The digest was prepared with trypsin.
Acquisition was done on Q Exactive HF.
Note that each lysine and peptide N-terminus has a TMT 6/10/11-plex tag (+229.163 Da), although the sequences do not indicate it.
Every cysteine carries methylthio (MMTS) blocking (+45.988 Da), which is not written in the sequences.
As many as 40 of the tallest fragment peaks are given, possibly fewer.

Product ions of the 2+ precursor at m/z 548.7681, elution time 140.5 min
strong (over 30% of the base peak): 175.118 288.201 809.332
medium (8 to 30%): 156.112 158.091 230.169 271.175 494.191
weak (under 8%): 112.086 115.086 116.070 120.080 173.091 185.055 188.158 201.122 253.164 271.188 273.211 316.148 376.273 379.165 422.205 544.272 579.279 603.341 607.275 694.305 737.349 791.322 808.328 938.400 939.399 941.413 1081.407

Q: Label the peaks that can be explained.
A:
175.12	y1
288.20	y2
603.34	y5
379.17	b1
494.19	b2
607.28	b3
694.31	b4
809.33	b5
158.09	y1-NH3
271.18	y2-NH3
791.32	b5-H2O
579.28	a3
201.12	int LS
316.15	int DLS
112.09	immonium R-NH3
230.17	intact tag

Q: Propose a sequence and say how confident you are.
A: CDLSDIR
Chance of being right: 99%
Also possible: -